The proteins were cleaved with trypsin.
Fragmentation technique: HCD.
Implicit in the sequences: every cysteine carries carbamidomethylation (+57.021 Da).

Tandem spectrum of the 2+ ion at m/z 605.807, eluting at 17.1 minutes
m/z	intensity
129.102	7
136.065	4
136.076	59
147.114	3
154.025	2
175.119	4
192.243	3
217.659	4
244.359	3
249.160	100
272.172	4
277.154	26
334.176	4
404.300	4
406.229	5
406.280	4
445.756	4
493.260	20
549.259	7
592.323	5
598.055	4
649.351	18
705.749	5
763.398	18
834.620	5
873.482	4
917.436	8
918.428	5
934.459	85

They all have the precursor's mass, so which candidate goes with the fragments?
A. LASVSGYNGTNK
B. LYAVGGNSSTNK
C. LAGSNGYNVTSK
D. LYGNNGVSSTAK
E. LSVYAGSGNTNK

Answer: D (LYGNNGVSSTAK). Matched ions (b and y): 2 for A, 4 for B, 2 for C, 10 for D and 2 for E.

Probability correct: 99%
Ion assignments: 129.10 (y1-18) | 136.08 (Y immonium) | 147.11 (y1) | 249.16 (a2) | 277.15 (b2) | 334.18 (b3) | 406.23 (y4) | 493.26 (y5) | 549.26 (y11^2) | 592.32 (y6) | 649.35 (y7) | 763.40 (y8) | 917.44 (y10-17) | 934.46 (y10)